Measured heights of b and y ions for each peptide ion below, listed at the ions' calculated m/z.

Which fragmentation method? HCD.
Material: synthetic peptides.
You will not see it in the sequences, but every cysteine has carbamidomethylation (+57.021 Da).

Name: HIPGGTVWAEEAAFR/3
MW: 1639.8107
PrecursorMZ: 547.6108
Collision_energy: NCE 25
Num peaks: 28
175.119 8 y1
251.150 24 b2
282.150 2 b6^2
322.187 18 y2
331.685 6 b7^2
361.677 3 y6^2
393.224 26 y3
397.196 8 y7^2
424.724 32 b8^2
460.243 25 b9^2
462.246 2 b5
464.262 39 y4
490.235 41 y8^2
524.764 8 b10^2
539.769 2 y9^2
563.294 30 b6
589.285 8 b11^2
593.304 47 y5
624.804 4 b12^2
660.323 1 b13^2
662.362 100 b7
695.841 7 y13^2
722.347 70 y6
793.384 57 y7
848.441 19 b8
919.478 9 b9
979.463 29 y8
1048.521 3 b10

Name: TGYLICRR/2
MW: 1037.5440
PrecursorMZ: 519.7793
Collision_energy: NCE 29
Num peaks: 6
175.119 80 y1
322.140 100 b3
435.224 40 b4
440.745 20 y6^2
469.255 40 y7^2
864.440 40 b7

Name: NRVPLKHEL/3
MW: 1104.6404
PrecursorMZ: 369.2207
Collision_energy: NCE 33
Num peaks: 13
132.102 17 y1
136.079 2 b2^2
271.151 90 b2
368.721 4 y6^2
370.220 100 b3
398.203 46 y3
423.259 7 b7^2
487.780 8 b8^2
526.298 15 y4
580.357 9 b5
639.382 6 y5
708.452 31 b6
736.435 3 y6

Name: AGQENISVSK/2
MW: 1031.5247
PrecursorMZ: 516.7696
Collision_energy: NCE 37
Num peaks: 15
129.066 40 b2
147.113 28 y1
234.145 100 y2
257.124 20 b3
333.213 27 y3
386.167 4 b4
420.245 99 y4
452.740 2 y8^2
500.210 2 b5
533.329 24 y5
613.294 4 b6
647.372 41 y6
776.415 55 y7
904.473 6 y8
961.495 8 y9

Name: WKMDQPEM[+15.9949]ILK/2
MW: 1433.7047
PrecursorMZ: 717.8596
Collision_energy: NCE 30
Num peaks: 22
147.113 14 y1
260.197 14 y2
315.182 33 b2
373.281 6 y3
446.222 21 b3
458.205 1 b7^2
520.316 9 y4
531.723 10 b8^2
561.249 16 b4
588.265 4 b9^2
624.820 46 y10^2
649.359 3 y5
689.308 10 b5
746.412 51 y6
874.470 18 y7
915.403 2 b7
989.497 33 y8
1062.438 5 b8
1120.538 100 y9
1175.522 9 b9
1248.633 4 y10
1288.606 6 b10

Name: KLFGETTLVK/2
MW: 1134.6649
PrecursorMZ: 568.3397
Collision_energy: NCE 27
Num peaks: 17
147.113 36 y1
242.186 27 b2
246.181 18 y2
359.265 5 y3
389.255 9 b3
447.750 3 y8^2
460.313 3 y4
504.292 2 y9^2
561.361 9 y5
575.319 3 b5
690.403 3 y6
747.425 30 y7
777.414 8 b7
890.498 21 b8
894.493 100 y8
989.567 20 b9
1007.577 52 y9

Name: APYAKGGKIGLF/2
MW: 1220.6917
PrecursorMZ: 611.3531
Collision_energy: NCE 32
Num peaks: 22
166.086 100 y1
169.097 72 b2
279.170 11 y2
332.160 81 b3
403.198 36 b4
410.258 8 y8^2
445.777 15 y9^2
472.272 12 b10^2
527.308 21 y10^2
528.814 22 b11^2
531.293 18 b5
575.835 94 y11^2
588.314 7 b6
634.392 11 y6
645.336 6 b7
691.414 70 y7
773.430 17 b8
819.509 66 y8
886.515 18 b9
890.546 60 y9
943.536 15 b10
1053.609 50 y10

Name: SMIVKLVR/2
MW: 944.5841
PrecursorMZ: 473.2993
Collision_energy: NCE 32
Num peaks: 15
175.119 12 y1
219.080 53 b2
258.187 3 y4^2
274.187 6 y2
307.721 7 y5^2
332.164 23 b3
364.263 26 y6^2
387.271 24 y3
429.783 12 y7^2
431.232 3 b4
515.366 68 y4
614.435 100 y5
672.411 2 b6
727.519 65 y6
858.559 2 y7

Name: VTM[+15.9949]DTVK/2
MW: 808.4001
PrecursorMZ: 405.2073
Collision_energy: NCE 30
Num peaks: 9
147.113 37 y1
201.123 23 b2
246.181 10 y2
347.229 13 y3
355.673 18 y6^2
462.256 22 y4
564.233 4 b5
609.291 49 y5
710.339 100 y6

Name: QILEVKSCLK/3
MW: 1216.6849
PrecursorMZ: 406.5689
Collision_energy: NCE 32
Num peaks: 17
147.113 24 y1
242.150 3 b2
260.197 17 y2
318.181 16 y5^2
355.234 1 b3
356.224 2 b6^2
367.715 29 y6^2
420.228 18 y3
432.236 10 y7^2
488.778 32 y8^2
507.260 100 y4
536.297 2 b9^2
545.320 2 y9^2
635.354 48 y5
734.423 29 y6
863.466 12 y7
976.550 1 y8

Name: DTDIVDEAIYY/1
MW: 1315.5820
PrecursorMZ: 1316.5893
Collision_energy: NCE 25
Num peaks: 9
332.109 6 b3
345.145 2 y2
445.193 18 b4
544.261 18 b5
659.288 6 b6
788.331 21 b7
859.368 100 b8
972.452 35 b9
1135.515 7 b10

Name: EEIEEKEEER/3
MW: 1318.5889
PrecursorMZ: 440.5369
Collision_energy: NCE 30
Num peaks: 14
175.119 31 y1
259.092 22 b2
304.162 59 y2
345.674 53 y5^2
372.177 6 b3
410.196 44 y6^2
433.204 53 y3
474.717 75 y7^2
531.259 84 y8^2
562.247 100 y4
595.780 6 y9^2
690.342 38 y5
819.384 34 y6
948.427 19 y7

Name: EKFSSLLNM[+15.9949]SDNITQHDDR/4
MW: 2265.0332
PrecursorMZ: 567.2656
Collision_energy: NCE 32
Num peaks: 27
175.119 32 y1
258.145 15 b2
271.620 8 y4^2
290.146 68 y2
386.173 23 y6^2
405.213 11 b3
442.715 15 y7^2
449.858 3 y11^3
487.872 4 y12^3
492.245 7 b4
499.736 28 y8^2
542.232 61 y4
557.250 31 y9^2
579.277 10 b5
600.766 56 y10^2
621.297 3 b16^3
670.290 34 y5
692.361 48 b6
731.305 29 y12^2
771.338 100 y6
787.847 6 y13^2
805.445 11 b7
884.422 20 y7
919.488 7 b8
998.465 16 y8
1113.492 10 y9
1200.524 18 y10